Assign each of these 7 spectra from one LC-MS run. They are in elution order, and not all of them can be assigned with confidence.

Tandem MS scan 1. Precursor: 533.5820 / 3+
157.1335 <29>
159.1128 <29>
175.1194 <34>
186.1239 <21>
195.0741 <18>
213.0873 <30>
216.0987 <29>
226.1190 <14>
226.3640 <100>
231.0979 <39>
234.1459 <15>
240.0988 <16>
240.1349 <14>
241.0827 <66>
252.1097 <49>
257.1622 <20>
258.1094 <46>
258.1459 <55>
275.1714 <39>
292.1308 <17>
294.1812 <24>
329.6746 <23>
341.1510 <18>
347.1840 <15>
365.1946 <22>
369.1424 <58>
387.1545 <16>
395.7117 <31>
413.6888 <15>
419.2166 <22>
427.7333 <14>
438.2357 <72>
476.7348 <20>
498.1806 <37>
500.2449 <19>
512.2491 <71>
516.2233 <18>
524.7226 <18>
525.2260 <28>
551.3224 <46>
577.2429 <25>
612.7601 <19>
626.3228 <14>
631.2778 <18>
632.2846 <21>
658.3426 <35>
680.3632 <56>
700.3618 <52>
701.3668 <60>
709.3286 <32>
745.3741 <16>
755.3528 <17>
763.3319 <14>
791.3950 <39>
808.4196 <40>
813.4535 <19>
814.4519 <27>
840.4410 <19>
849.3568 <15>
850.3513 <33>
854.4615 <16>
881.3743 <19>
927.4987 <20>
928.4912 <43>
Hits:
1. S[Dehydrated]SGHSSSELSPDAVEK	5%
2. SS[Dehydrated]GHSSSELSPDAVEK	5%
3. SSGHS[Dehydrated]SSELSPDAVEK	5%
4. SSGHSS[Dehydrated]SELSPDAVEK	5%
5. anything else	80%
Neutral mass: 1597.724 Da
Labelled peaks for the leading candidate: 258.15: y2-H2O, 658.34: y6, 577.24: b12++, 329.67: y6++, 612.76: b13++, 840.44: y8-H2O, 745.37: y7

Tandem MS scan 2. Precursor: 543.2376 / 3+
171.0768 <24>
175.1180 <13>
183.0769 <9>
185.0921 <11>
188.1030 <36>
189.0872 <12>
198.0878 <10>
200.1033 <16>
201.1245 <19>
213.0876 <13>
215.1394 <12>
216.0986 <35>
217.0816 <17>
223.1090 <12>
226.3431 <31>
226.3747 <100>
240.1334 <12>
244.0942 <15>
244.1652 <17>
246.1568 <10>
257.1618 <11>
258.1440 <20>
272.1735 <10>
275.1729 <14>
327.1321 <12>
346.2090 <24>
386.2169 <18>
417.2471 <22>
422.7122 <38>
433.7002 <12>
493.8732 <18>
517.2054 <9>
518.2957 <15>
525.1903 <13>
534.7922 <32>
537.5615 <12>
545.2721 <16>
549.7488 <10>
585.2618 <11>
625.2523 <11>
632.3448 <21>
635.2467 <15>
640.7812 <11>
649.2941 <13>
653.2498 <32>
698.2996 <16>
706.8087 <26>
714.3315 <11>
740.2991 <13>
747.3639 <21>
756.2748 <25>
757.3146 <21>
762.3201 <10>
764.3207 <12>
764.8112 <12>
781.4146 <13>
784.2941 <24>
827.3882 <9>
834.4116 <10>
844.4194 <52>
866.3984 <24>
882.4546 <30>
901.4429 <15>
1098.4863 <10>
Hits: unassigned
Neutral mass: 1626.691 Da

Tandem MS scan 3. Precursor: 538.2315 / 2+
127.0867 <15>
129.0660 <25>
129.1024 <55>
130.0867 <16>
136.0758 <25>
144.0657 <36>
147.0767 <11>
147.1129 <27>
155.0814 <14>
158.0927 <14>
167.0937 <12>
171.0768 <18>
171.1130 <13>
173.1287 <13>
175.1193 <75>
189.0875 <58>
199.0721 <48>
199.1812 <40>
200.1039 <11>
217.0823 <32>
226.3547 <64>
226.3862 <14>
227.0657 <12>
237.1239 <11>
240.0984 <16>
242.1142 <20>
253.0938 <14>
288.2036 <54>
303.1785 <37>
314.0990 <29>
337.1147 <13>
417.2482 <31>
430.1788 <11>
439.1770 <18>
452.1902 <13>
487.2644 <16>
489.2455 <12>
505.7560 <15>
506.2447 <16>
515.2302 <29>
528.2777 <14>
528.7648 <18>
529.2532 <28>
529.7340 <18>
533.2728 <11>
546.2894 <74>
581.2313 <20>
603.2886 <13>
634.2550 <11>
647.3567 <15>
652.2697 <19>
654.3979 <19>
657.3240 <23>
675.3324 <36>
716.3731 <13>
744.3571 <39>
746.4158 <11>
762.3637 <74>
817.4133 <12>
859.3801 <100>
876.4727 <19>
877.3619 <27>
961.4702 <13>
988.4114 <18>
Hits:
1. DTDS[Dehydrated]EEEIR	45%
2. DTD[Dehydrated]SEEEIR	35%
3. anything else	20%
Neutral mass: 1074.448 Da
Labelled peaks for the leading candidate: 859.38: y7, 175.12: y1, 546.29: y4, 189.09: a2, 288.20: y2, 199.07: b2-H2O, 744.36: y6, 675.33: y5, 217.08: b2, 417.25: y3, 314.10: b3-H2O, 657.32: y5-H2O, 158.09: y1-NH3, 528.28: y4-H2O

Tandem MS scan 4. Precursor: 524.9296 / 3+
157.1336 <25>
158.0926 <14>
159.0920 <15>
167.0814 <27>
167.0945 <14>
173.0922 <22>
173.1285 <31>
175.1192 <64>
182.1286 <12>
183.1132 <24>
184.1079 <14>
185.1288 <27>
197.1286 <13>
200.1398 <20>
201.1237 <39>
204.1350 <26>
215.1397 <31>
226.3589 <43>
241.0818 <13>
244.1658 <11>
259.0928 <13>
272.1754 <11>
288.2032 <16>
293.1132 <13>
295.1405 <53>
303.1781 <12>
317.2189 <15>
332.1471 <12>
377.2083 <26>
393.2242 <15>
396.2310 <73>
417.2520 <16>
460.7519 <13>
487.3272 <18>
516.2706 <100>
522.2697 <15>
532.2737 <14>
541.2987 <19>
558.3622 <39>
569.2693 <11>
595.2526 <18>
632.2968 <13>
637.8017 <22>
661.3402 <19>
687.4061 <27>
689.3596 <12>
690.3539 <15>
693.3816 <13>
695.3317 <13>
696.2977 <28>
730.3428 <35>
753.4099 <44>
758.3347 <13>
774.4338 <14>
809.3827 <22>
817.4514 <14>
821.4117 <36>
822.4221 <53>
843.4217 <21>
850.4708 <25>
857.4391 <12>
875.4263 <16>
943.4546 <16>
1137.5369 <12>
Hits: unassigned
Neutral mass: 1571.767 Da

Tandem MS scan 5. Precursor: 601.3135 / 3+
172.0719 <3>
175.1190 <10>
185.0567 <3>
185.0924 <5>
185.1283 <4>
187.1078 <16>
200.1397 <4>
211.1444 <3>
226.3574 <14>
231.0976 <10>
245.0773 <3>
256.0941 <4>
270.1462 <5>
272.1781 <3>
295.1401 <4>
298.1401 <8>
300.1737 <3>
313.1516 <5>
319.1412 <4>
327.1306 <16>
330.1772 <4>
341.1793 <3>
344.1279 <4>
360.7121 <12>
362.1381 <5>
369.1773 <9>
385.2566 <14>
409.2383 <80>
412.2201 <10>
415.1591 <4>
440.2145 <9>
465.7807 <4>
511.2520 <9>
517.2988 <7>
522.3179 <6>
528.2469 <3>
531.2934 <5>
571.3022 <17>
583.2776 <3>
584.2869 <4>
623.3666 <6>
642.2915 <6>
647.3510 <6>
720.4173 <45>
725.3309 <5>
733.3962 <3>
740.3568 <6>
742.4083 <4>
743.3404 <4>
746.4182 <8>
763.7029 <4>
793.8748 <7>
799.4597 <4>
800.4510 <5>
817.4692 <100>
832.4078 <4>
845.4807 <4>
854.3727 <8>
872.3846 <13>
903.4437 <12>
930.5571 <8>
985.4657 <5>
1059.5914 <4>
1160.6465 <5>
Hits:
1. AASD[Dehydrated]IAMTELPPTHPIR	45%
2. AAS[Dehydrated]DIAMTELPPTHPIR	40%
3. anything else	15%
Neutral mass: 1800.919 Da
Labelled peaks for the leading candidate: 817.47: y7, 409.24: y7++, 720.42: y6, 327.13: b4, 385.26: y3, 872.38: b9, 360.71: y6++, 175.12: y1, 412.22: a5, 231.10: internal TE, 440.21: b5, 369.18: internal ASD[Dehydrated]I, 511.25: b6, 298.14: internal SD[Dehydrated]I, 930.56: y8, 854.37: b9-H2O, 522.32: y4, 642.29: b7, 623.37: y5, 725.33: b8-H2O, 985.47: b10, 362.14: internal MTE, 1160.65: y10, 344.13: internal MTE-H2O, 1059.59: y9, 799.46: y7-H2O, 185.13: internal IA, 743.34: b8, 256.09: internal ASD[Dehydrated], 465.78: y8++, 185.06: internal SD[Dehydrated], 211.14: internal LP

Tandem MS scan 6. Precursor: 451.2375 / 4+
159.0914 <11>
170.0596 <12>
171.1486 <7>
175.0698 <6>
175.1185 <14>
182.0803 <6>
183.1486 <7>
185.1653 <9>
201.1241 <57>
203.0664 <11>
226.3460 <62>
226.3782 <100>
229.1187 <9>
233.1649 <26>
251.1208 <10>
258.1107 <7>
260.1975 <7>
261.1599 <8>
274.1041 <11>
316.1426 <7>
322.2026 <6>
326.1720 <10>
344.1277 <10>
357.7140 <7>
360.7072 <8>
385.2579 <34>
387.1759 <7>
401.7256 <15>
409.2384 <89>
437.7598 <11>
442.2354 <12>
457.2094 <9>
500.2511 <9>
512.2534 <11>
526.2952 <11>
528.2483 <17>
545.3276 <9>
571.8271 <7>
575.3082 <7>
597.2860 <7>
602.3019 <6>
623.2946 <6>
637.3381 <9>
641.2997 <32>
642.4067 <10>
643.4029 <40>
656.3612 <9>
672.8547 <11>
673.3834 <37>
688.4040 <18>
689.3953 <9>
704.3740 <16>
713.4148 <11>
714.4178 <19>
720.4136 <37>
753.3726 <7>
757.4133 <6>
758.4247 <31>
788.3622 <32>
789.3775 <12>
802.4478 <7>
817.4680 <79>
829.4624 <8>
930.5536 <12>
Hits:
1. AASDIAMT[Dehydrated]ELPPTHPIR	55%
2. AASDIAMTE[Dehydrated]LPPTHPIR	30%
Neutral mass: 1800.921 Da
Labelled peaks for the leading candidate: 409.24: y7++, 817.47: y7, 720.41: y6, 385.26: y3, 175.12: y1, 930.55: y8, 672.85: y12++, 274.10: internal ASD, 344.13: internal MT[Dehydrated]E, 326.17: internal T[Dehydrated]EL, 457.21: internal MT[Dehydrated]EL, 637.34: y11++, 360.71: y6++, 571.83: y10++

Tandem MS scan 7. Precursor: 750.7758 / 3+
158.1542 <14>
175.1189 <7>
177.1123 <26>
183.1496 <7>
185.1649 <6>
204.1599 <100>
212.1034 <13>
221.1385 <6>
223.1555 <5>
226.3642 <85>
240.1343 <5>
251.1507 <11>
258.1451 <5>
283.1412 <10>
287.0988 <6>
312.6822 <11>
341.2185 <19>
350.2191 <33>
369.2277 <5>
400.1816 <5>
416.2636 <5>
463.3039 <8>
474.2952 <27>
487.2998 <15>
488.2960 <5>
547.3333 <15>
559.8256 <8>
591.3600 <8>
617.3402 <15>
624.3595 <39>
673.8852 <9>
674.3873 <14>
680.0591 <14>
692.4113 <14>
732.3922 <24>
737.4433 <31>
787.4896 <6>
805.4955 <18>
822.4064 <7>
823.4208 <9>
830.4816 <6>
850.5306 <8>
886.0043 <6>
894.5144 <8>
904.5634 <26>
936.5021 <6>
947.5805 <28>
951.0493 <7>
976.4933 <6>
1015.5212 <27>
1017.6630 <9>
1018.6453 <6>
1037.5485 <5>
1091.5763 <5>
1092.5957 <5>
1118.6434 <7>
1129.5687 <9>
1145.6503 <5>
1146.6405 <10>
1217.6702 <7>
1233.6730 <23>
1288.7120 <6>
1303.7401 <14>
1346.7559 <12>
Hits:
1. LVHLQTLVLN[Deamidated]GNPLLHAQLR	99%
Calculated mass: 2249.3008 Da | Matched intensity: 52% | Cleavages seen: 16 of 19 | Neutral mass: 2249.306 Da
Labelled peaks: 624.36: y5, 350.22: b3, 737.44: y6, 947.58: y8, 474.30: y8++, 904.56: b8, 1233.67: y11, 805.50: b7, 487.30: y4, 617.34: y11++, 674.39: y12++ iso1, 680.06: y18+++, 692.41: b6, 1303.74: b12, 212.10: internal NP, 1346.76: y12, 312.68: y5++, 251.15: internal HL, 673.89: y12++, 894.51: y16++, 559.83: y10++, 463.30: b4, 591.36: b5, 850.53: y7, 951.05: y17++, 175.12: y1, 1118.64: y10, 886.00: y16-NH3++, 787.49: b7-H2O, 830.48: y15++, 287.10: internal N[Deamidated]GN, 185.16: a2, 416.26: y3, 223.16: internal HL-CO, 400.18: internal LN[Deamidated]GN, 369.23: y6++

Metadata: Sample species: Homo sapiens. Experimental condition: strain: MCF7; material: cells; extract: pan-14-3-3 immunoprecipitation. Proteolysis was carried out with trypsin. The instrument in this experiment was Orbitrap Exploris 480; ions were fragmented by HCD.